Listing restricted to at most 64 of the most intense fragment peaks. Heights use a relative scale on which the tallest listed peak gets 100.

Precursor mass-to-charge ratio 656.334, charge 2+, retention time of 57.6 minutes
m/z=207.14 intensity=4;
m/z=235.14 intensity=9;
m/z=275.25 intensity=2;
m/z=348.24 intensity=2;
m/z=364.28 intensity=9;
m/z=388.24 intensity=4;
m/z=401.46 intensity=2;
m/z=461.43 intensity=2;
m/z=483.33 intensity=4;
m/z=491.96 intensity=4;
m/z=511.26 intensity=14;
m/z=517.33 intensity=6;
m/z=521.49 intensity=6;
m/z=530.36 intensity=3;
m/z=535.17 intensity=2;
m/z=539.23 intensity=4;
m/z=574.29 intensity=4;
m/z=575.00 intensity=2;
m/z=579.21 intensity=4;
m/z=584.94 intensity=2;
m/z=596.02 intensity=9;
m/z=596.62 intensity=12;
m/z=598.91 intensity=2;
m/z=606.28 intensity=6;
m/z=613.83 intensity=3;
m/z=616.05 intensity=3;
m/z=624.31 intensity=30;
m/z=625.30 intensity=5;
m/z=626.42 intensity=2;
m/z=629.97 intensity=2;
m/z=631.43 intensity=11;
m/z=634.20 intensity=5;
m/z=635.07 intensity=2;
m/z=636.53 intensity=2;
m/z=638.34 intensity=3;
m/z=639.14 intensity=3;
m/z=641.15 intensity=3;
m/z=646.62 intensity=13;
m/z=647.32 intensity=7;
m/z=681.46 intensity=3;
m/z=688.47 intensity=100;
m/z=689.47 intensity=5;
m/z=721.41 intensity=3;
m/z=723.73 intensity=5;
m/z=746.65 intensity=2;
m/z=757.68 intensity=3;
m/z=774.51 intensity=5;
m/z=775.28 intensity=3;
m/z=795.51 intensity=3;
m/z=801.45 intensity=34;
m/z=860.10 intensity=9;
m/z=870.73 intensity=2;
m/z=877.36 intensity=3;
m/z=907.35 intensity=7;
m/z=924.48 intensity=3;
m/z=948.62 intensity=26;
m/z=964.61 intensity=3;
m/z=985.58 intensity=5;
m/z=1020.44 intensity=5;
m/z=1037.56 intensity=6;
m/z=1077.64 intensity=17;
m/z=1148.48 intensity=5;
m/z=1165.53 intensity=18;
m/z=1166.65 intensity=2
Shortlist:
  YAEFIGNEIQK 99%
Modified residues: none; Molecular formula: C60H90N14O19; Bond coverage: 9 of 10; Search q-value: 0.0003; Observed mass: 1310.653 Da; Residues whose order the peaks leave open: Y1-A2
Fragment ions:
688.47  y6
801.45  y7
624.31  b5
948.62  y8
1165.53  b10
1077.64  y9
511.26  b4
631.43  y5
235.14  b2
364.28  b3
907.35  b8-NH3
606.28  b5-H2O
1037.56  b9
517.33  y4
625.30  b5 13C
689.47  y6 13C
1020.44  b9-NH3
483.33  a4
207.14  a2
388.24  y3
924.48  b8
795.51  b7
681.46  b6
275.25  y2
1166.65  b10 13C

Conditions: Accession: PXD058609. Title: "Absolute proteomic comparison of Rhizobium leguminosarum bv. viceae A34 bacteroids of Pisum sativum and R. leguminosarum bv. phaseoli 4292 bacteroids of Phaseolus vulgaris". Bacteroid proteomes of near isogenic Rhizobium leguminosarum strains were compared between pea nodules (bv. viciae A34) and common bean nodules (bv. phaseoli 4292). Absolute protein abundance was measured with a Hi3 spike-in standard, using three biological replicates each run three times. The sample: material: root nodule bacteroids. Proteins were digested with trypsin. Acquired on LTQ Orbitrap with CID. Fragments were measured at unit resolution, so match them within 0.5 m/z.